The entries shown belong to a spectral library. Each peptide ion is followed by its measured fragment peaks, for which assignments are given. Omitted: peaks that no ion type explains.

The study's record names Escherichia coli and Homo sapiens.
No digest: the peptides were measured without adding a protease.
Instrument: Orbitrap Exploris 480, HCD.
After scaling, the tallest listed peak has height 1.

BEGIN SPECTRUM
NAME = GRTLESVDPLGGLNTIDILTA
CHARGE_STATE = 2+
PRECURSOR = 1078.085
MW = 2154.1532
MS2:
858.433,1.00 [b8]
1068.570,0.40 [b10]
1295.694,0.32 [b13]
743.406,0.28 [b7]
755.898,0.26 [b15++]
869.955,0.23 [b17++]
557.304,0.21 [b5]
1125.591,0.20 [b11]
215.139,0.19 [int TL]
861.447,0.18 [b17-NH3++]
1182.617,0.18 [b12]
746.891,0.17 [b15-H2O++]
1738.904,0.16 [b17]
926.498,0.16 [b18++]
191.103,0.14 [y2]
229.118,0.13 [int ID]
1409.752,0.13 [b14]
444.207,0.12 [int NTID]
216.098,0.11 [int NT]
201.124,0.11 [int ID-CO]
1623.873,0.10 [b16]
330.167,0.08 [int LES]
1267.702,0.08 [a13]
187.144,0.08 [int TL-CO]
715.413,0.08 [a7]
END SPECTRUM
Est. probability: 0.99

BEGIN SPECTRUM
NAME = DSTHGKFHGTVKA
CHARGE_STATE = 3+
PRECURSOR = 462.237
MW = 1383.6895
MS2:
110.071,1.00 [H immonium]
541.299,0.65 [y10++]
218.150,0.64 [y2]
534.746,0.63 [b10++]
584.282,0.62 [b11++]
175.071,0.59 [a2]
456.564,0.47 [parent-NH3+++]
472.770,0.43 [y9++]
575.276,0.40 [b11-H2O++]
475.288,0.38 [y5]
361.202,0.31 [y10+++]
394.885,0.30 [y11+++]
525.743,0.30 [b10-H2O++]
455.712,0.28 [b8++]
203.066,0.28 [b2]
286.103,0.27 [b3-H2O]
423.895,0.27 [y12+++]
470.254,0.27 [int HGKF]
306.676,0.25 [y6++]
239.115,0.24 [int TH]
944.524,0.21 [y9]
591.820,0.21 [y11++]
201.123,0.20 [y2-NH3]
612.348,0.19 [y6]
195.088,0.19 [int HG]
441.174,0.17 [b4]
END SPECTRUM
Est. probability: 0.99